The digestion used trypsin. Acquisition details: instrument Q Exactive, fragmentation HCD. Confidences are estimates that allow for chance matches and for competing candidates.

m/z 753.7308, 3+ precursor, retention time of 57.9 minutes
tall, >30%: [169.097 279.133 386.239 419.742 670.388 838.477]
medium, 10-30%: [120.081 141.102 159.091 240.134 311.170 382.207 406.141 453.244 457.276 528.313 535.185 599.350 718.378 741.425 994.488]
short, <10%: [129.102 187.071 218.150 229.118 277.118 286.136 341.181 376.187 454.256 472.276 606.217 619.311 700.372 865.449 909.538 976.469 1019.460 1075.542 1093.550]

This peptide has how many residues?
Peptide length = 24 residues.

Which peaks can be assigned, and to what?
y2 (218.150), y4 (386.239), y5 (457.276), y6 (528.313), y7 (599.350), y8 (670.388), y9 (741.425), y10 (838.477), y10^2+ (419.742), b5 (472.276), b6 (619.311), b7 (718.378), b8 (865.449), b9 (994.488), b10 (1093.550), y1-18 (129.102), b4-18 (341.181), b7-18 (700.372), b10-18 (1075.542), int AP-28 (141.102), int AP (169.097), int EG (187.071), int EV (229.118), int AAP (240.134), int FE (277.118), int AAPA (311.170), int VFE (376.187), int PAAAA (382.207), int PAAAAA (453.244), imm F (120.081)

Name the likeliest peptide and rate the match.
TGSLIM[+15.9949]VFEVEGAAPAAAAAPAAK
Assignment confidence: near certain

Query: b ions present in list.
b5, b6, b7, b8, b9 and b10.

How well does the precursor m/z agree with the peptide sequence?
With a calculated m/z of 753.7278, the error comes to +3.9 ppm.

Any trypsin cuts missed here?
None present.